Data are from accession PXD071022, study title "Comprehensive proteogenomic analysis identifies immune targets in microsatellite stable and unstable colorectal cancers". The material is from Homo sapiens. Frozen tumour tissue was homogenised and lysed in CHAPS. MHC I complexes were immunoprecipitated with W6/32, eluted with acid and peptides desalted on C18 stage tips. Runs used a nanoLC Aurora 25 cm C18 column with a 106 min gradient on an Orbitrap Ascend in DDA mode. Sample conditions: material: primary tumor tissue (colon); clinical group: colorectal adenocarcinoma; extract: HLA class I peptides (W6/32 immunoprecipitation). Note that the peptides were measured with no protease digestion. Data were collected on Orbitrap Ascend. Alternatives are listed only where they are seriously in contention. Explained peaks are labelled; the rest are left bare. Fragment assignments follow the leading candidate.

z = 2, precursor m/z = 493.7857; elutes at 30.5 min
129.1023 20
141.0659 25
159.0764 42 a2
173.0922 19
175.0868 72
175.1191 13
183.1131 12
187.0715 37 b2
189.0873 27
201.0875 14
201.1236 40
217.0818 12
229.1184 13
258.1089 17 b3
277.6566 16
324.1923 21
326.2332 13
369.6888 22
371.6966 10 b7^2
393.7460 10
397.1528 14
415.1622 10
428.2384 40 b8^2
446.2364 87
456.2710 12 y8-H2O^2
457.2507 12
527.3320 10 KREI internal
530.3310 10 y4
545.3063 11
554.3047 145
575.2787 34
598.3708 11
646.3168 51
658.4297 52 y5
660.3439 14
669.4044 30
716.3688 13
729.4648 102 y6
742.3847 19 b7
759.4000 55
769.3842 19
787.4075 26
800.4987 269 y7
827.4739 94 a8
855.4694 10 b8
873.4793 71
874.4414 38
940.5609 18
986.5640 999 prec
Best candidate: GEAAKREIL (confidence 0.99)
Molecular formula: C42H75N13O14; Theoretical neutral mass: 985.5556 Da; Precursor error: +1.2 ppm; Bonds covered: 6 of 8; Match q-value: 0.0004; From protein: Serine/threonine-protein phosphatase 1 regulatory subunit 10 (PPP1R10, Q96QC0); Protein positions: 430-438; Measured neutral mass: 985.557 Da